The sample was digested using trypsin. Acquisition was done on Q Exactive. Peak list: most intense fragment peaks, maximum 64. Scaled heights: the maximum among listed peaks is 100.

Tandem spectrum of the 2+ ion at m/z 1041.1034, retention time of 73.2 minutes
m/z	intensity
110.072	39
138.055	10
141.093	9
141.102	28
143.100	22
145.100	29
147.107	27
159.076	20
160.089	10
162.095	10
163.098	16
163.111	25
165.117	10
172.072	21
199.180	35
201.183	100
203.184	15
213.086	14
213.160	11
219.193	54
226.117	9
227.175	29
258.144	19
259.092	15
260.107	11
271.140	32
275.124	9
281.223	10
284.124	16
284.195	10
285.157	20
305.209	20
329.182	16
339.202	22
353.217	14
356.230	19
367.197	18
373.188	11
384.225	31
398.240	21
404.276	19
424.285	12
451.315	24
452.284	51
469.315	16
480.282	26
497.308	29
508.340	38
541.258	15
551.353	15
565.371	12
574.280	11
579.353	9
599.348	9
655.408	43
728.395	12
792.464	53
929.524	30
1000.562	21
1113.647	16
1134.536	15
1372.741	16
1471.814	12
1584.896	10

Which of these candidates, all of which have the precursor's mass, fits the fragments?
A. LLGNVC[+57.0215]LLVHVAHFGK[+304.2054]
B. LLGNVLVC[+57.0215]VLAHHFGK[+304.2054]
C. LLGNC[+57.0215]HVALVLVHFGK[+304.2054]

B, which is LLGNVLVC[+57.0215]VLAHHFGK[+304.2054].

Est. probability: 0.99
Peak identities: 110.072 (immonium H), 199.180 (a2), 227.175 (b2), 271.140 (GNV internal), 284.195 (b3), 285.157 (LGN internal), 373.188 (LVC[+57.0215] internal), 384.225 (LGNV internal), 398.240 (b4), 451.315 (y1), 469.315 (a5), 480.282 (b5-17), 497.308 (b5), 508.340 (y2), 655.408 (y3), 792.464 (y4), 929.524 (y5), 1000.562 (y6), 1113.647 (y7), 1372.741 (y9), 1471.814 (y10), 1584.896 (y11)